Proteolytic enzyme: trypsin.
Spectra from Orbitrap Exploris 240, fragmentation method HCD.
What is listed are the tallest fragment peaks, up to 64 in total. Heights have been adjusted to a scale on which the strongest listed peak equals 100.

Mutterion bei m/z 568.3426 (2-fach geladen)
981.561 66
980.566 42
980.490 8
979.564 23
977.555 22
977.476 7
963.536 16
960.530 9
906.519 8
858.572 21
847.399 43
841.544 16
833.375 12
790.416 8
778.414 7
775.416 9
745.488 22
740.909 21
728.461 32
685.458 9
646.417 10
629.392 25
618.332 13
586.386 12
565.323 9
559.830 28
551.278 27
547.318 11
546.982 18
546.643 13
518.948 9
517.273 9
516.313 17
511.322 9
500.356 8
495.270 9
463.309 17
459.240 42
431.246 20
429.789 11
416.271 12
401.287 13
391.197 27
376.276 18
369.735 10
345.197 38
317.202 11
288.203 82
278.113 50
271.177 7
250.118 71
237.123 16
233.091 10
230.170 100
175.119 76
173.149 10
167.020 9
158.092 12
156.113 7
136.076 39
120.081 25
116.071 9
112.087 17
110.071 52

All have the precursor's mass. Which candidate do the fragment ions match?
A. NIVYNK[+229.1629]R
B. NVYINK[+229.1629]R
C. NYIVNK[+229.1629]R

Answer C: NYIVNK[+229.1629]R. Matched b and y ions per candidate: 3 for A, 3 for B and 8 for C.

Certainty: 98%
Explained peaks: y1 175.119, y3 646.417, y4 745.488, y5 858.572, y5++ 429.789, y6++ 511.322, b2 278.113, b3 391.197, y1-NH3 158.092, y3-NH3 629.392, y4-NH3 728.461, y5-NH3 841.544, a2 250.118, precursor-NH3++ 559.830, R-NH3 immonium 112.087, Y immonium 136.076, tag ion 230.170